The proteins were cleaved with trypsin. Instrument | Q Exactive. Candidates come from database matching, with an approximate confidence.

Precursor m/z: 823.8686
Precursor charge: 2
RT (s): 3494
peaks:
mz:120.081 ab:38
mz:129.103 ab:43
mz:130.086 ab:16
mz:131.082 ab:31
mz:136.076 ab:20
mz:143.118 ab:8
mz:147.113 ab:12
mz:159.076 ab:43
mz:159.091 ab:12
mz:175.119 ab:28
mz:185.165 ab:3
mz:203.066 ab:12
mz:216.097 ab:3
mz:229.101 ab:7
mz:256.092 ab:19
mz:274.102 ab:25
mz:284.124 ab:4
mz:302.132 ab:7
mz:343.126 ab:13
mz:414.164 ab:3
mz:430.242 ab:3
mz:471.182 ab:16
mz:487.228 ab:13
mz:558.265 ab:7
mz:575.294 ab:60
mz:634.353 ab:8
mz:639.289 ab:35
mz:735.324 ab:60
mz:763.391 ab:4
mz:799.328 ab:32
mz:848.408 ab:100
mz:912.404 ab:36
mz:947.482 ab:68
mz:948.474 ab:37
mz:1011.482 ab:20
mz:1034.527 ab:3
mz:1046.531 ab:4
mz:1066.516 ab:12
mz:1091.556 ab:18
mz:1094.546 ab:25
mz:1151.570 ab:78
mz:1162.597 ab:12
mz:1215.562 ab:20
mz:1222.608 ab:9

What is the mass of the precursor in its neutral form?
1645.723 Da, which is the difference m/z − 1.00728 multiplied by 2.

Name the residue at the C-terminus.
Arginine (R).

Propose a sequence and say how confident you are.
SADSAGFVLC[Carbamidomethyl]PM[Oxidation]YGR 0.99

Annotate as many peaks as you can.
120.081 = imm. F; 131.082 = a2; 136.076 = imm. Y; 159.076 = b2; 175.119 = y1; 203.066 = int. DS; 216.097 = int. SAG; 256.092 = b3-H2O; 274.102 = b3; 343.126 = b4-H2O; 414.164 = b5-H2O; 471.182 = b6-H2O; 575.294 = y5-CH4SO; 639.289 = y5; 735.324 = b8; 799.328 = y6; 848.408 = b9; 912.404 = y7; 1011.482 = y8; 1094.546 = y9-CH4SO; 1151.570 = y10-CH4SO; 1215.562 = y10; 1222.608 = y11-CH4SO